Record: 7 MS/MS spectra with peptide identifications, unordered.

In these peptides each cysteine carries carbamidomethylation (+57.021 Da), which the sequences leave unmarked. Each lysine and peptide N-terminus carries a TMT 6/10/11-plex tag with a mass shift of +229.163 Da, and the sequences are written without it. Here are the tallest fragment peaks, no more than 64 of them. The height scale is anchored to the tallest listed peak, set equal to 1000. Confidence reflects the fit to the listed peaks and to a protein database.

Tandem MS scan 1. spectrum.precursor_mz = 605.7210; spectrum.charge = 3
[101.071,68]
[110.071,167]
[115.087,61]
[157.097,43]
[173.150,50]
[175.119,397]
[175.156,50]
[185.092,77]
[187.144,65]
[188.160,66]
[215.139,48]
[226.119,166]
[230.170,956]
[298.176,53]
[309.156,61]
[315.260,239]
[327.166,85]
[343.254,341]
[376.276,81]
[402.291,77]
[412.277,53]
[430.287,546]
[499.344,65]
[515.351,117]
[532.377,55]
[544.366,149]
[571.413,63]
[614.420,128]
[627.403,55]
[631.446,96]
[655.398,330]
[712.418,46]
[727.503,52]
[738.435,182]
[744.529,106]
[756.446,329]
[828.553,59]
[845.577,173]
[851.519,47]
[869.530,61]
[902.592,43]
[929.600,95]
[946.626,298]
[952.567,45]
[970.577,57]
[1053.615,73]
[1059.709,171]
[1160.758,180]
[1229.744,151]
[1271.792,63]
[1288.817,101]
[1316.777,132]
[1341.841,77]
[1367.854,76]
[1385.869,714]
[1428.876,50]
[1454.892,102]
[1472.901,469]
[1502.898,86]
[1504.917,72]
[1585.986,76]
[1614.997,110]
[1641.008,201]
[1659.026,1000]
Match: LSPQTLTTIVKR - 0.99
Bond coverage: 11 of 11 | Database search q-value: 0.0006 | Taxon: Homo sapiens
Explained peaks:
101.071 → imm(Q)
157.097 → internal SP-CO
175.119 → y_1
185.092 → internal SP
187.144 → internal TL-CO
215.139 → internal TL
226.119 → internal PQ
230.170 → intact tag
309.156 → internal PQT-H2O
315.260 → a_1
327.166 → internal PQT
343.254 → b_1
402.291 → a_2
412.277 → b_2-H2O
430.287 → b_2
499.344 → a_3
515.351 → y_2-NH3
532.377 → y_2
614.420 → y_3-NH3
627.403 → a_4
631.446 → y_3
655.398 → b_4
727.503 → y_4-NH3
738.435 → b_5-H2O
744.529 → y_4
756.446 → b_5
828.553 → y_5-NH3
845.577 → y_5
851.519 → b_6-H2O
869.530 → b_6
929.600 → y_6-NH3
946.626 → y_6
952.567 → b_7-H2O
970.577 → b_7
1053.615 → b_8-H2O
1059.709 → y_7
1160.758 → y_8
1271.792 → y_9-NH3
1288.817 → y_9
1367.854 → y_10-H2O
1385.869 → y_10
1454.892 → y_11-H2O
1472.901 → y_11

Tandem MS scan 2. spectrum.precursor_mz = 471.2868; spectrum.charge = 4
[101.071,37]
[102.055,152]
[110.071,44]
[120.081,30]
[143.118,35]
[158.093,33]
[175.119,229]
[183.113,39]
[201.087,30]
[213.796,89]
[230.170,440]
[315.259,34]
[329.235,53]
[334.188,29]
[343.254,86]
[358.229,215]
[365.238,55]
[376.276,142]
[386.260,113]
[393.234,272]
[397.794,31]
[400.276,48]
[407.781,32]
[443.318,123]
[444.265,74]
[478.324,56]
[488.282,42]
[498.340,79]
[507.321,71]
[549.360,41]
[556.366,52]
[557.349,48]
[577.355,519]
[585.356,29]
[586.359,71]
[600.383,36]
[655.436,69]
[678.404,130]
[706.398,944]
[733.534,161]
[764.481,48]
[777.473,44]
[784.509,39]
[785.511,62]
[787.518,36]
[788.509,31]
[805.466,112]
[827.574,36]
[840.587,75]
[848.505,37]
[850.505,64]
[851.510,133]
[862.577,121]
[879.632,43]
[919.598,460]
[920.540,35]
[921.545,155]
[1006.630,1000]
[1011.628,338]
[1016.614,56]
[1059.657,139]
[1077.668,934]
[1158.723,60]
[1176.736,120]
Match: YLAEVASGEKK - 0.99
Bond coverage: 9 of 10 | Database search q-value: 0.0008 | Taxon: Homo sapiens
Explained peaks:
102.055 → imm(E)
201.087 → internal AE
230.170 → intact tag
365.238 → a_1
376.276 → y_1
393.234 → b_1
478.324 → a_2
549.360 → a_3
577.355 → b_3
678.404 → a_4
706.398 → b_4
733.534 → y_2
777.473 → a_5
805.466 → b_5
862.577 → y_3
919.598 → y_4
1006.630 → y_5
1059.657 → y_6-H2O
1077.668 → y_6
1158.723 → y_7-H2O
1176.736 → y_7

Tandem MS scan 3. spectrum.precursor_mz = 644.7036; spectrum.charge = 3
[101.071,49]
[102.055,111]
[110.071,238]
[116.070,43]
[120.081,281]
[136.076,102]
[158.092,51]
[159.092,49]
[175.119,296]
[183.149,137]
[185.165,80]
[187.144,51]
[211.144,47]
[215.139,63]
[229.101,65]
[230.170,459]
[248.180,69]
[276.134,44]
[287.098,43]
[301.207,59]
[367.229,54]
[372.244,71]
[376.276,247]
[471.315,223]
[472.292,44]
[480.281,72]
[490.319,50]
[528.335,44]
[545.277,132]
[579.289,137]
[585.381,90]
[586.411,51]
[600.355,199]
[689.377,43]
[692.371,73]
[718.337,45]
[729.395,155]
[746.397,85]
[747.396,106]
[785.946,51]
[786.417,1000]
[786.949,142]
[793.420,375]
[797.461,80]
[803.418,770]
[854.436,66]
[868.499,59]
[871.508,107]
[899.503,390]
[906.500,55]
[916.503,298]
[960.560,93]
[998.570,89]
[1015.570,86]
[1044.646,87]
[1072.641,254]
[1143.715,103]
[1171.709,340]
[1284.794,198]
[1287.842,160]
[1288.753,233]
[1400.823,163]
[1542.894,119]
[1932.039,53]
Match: LGEAEGLMKVEAAR - 0.90
Bond coverage: 5 of 13 | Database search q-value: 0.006 | Taxon: Homo sapiens
Explained peaks:
102.055 → imm(E)
158.092 → y_1-NH3
175.119 → y_1
230.170 → intact tag
600.355 → b_4
729.395 → b_5
786.417 → b_6
871.508 → a_7
899.503 → b_7

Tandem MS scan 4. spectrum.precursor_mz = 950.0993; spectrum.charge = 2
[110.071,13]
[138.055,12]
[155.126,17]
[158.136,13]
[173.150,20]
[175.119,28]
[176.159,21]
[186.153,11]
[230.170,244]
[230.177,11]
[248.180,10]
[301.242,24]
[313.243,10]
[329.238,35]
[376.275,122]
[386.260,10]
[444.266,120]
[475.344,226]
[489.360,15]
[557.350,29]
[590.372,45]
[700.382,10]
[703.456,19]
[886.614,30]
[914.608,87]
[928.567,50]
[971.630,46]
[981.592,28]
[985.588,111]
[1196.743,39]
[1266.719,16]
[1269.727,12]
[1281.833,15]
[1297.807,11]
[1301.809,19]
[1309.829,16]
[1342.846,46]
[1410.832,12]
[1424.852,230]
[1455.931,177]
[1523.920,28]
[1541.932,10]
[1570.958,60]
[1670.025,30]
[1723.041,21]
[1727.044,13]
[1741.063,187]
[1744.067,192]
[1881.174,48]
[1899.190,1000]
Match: VDLKGPQIDVK - 0.99
Bond coverage: 9 of 10 | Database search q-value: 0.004 | Taxon: Homo sapiens
Explained peaks:
230.170 → intact tag
301.242 → a_1
329.238 → b_1
376.275 → y_1
444.266 → b_2
475.344 → y_2
557.350 → b_3
590.372 → y_3
703.456 → y_4
886.614 → a_4
914.608 → b_4
928.567 → y_6
971.630 → b_5
985.588 → y_7
1196.743 → b_7
1281.833 → a_8
1309.829 → b_8
1342.846 → y_8
1424.852 → b_9
1455.931 → y_9
1523.920 → b_10
1570.958 → y_10
1899.190 → prec

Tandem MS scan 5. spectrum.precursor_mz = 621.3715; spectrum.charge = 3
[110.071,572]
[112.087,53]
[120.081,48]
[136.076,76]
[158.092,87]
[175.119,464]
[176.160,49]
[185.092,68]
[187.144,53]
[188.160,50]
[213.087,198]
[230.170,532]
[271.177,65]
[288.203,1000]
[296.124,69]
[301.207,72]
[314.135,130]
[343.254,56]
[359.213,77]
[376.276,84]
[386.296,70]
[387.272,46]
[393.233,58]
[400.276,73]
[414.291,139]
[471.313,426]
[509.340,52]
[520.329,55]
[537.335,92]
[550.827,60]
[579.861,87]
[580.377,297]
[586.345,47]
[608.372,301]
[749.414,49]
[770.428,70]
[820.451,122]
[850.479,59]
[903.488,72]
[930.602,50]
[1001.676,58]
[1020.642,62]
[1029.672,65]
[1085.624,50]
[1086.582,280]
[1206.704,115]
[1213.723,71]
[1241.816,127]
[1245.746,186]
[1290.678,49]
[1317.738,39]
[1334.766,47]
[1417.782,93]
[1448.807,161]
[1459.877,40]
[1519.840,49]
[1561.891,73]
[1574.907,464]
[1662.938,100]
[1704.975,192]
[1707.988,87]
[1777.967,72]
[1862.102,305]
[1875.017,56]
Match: EIKTVESITDIR - 0.99
Bond coverage: 8 of 11 | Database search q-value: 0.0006 | Taxon: Homo sapiens
Explained peaks:
112.087 → imm(R-NH3)
158.092 → y_1-NH3
175.119 → y_1
230.170 → intact tag
271.177 → y_2-NH3
288.203 → y_2
359.213 → b_1
579.861 → b_6²⁺
930.602 → b_4
1001.676 → a_5
1029.672 → b_5
1245.746 → b_7
1459.877 → b_9
1574.907 → b_10
1862.102 → prec

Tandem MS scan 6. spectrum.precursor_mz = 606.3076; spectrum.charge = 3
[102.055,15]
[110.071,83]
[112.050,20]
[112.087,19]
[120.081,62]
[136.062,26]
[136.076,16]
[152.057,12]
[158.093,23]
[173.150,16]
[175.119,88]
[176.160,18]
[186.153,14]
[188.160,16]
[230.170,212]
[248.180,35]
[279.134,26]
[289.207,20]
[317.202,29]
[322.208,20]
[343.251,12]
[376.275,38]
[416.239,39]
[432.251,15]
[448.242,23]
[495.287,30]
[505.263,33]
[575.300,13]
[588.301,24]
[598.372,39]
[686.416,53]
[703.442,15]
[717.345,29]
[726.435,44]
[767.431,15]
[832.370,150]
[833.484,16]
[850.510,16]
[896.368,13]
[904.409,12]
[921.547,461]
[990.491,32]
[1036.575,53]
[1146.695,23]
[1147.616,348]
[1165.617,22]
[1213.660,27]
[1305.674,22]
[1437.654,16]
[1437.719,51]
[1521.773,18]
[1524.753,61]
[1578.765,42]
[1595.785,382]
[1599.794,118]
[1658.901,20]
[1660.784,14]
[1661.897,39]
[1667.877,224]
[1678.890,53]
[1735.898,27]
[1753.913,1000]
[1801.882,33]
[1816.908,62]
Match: SMGM[Oxidation]EDAFNKGR - 0.99
Bond coverage: 9 of 11 | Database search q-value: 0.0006 | Taxon: Homo sapiens
Explained peaks:
102.055 → imm(E)
112.087 → imm(R-NH3)
120.081 → imm(F)
158.093 → y_1-NH3
175.119 → y_1
230.170 → intact tag
289.207 → a_1
317.202 → b_1
448.242 → b_2
505.263 → b_3
588.301 → b_4-CH4SO
686.416 → y_4-NH3
703.442 → y_4
717.345 → b_5-CH4SO
832.370 → b_6-CH4SO
833.484 → y_5-NH3
850.510 → y_5
896.368 → b_6
921.547 → y_6
1036.575 → y_7
1147.616 → y_8-H2O
1165.617 → y_8
1305.674 → y_10-CH4SO
1521.773 → b_10-CH4SO
1816.908 → prec

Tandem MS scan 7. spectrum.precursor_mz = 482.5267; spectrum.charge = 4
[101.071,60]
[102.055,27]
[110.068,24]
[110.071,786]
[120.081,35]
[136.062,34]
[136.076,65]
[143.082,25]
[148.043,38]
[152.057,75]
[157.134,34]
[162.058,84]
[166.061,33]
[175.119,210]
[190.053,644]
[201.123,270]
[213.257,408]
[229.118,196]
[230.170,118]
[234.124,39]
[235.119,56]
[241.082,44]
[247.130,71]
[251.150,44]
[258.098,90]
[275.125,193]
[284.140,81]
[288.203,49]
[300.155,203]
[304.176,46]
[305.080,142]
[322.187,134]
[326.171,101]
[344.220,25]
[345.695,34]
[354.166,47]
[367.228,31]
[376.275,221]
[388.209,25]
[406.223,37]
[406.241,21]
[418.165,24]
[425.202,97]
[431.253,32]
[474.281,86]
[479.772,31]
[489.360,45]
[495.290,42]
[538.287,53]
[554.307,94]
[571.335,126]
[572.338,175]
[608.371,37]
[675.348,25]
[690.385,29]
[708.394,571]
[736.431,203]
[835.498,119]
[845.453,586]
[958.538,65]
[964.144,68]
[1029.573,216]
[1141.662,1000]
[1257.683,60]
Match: HQLQVQMENTLK - 0.99
Bond coverage: 7 of 11 | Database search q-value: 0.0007 | Taxon: Homo sapiens
Explained peaks:
101.071 → imm(Q)
102.055 → imm(E)
110.071 → imm(H)
230.170 → intact tag
367.228 → b_1
376.275 → y_1
489.360 → y_2
495.290 → b_2
538.287 → y_7-NH3²⁺
608.371 → b_3
708.394 → y_10-NH3²⁺
736.431 → b_4
835.498 → b_5

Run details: This one is from Homo sapiens. Enzyme used for proteolysis: trypsin. Acquisition instrument: Q Exactive HF-X. Peaks come from MaxQuant's processed lists, in which most multiply charged fragments are given as 1+.